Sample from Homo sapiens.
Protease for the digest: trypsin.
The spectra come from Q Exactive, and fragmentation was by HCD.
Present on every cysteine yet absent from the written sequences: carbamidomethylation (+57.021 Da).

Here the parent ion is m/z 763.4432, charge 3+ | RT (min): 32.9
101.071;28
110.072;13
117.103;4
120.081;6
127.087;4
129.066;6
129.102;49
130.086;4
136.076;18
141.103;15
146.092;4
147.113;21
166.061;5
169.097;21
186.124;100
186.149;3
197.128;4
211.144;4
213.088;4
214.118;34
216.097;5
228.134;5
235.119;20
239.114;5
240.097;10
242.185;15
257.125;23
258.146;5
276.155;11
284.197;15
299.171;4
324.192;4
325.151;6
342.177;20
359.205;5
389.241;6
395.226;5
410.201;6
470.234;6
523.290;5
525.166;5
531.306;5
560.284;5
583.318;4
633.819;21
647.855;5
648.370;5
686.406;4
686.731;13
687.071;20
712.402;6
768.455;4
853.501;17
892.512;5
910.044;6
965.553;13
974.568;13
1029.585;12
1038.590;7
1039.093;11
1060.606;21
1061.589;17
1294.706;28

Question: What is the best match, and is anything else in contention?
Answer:
1) NVQQIGILKPHPAYVQLLEK	99%

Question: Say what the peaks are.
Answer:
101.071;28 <immonium Q>
110.072;13 <immonium H>
117.103;4 <?>
120.081;6 <?>
127.087;4 <?>
129.066;6 <?>
129.102;49 <y1-H2O>
130.086;4 <y1-NH3>
136.076;18 <immonium Y>
141.103;15 <internal-PA-CO>
146.092;4 <?>
147.113;21 <y1>
166.061;5 <?>
169.097;21 <internal-PA>
186.124;100 <a2>
186.149;3 <?>
197.128;4 <?>
211.144;4 <?>
213.088;4 <?>
214.118;34 <b2>
216.097;5 <?>
228.134;5 <internal-VQ>
235.119;20 <internal-PH>
239.114;5 <?>
240.097;10 <?>
242.185;15 <internal-LK>
257.125;23 <internal-QQ>
258.146;5 <y2-H2O>
276.155;11 <y2>
284.197;15 <internal-IGI>
299.171;4 <internal-QIG>
324.192;4 <?>
325.151;6 <b3-NH3>
342.177;20 <b3>
359.205;5 <?>
389.241;6 <y3>
395.226;5 <?>
410.201;6 <?>
470.234;6 <b4>
523.290;5 <?>
525.166;5 <?>
531.306;5 <?>
560.284;5 <?>
583.318;4 <b5>
633.819;21 <?>
647.855;5 <y11++>
648.370;5 <?>
686.406;4 <?>
686.731;13 <?>
687.071;20 <?>
712.402;6 <?>
768.455;4 <y13++>
853.501;17 <y15++>
892.512;5 <y7>
910.044;6 <y16++>
965.553;13 <y17-NH3++>
974.568;13 <?>
1029.585;12 <y18-NH3++>
1038.590;7 <?>
1039.093;11 <?>
1060.606;21 <y9>
1061.589;17 <?>
1294.706;28 <y11>

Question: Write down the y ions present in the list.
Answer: y1, y2, y3, y7, y9, y11, y13, y15 and y16.

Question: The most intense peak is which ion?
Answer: m/z 186.124 is assigned as a2, that is, the first 2 residues (NV), charge 1+, minus CO.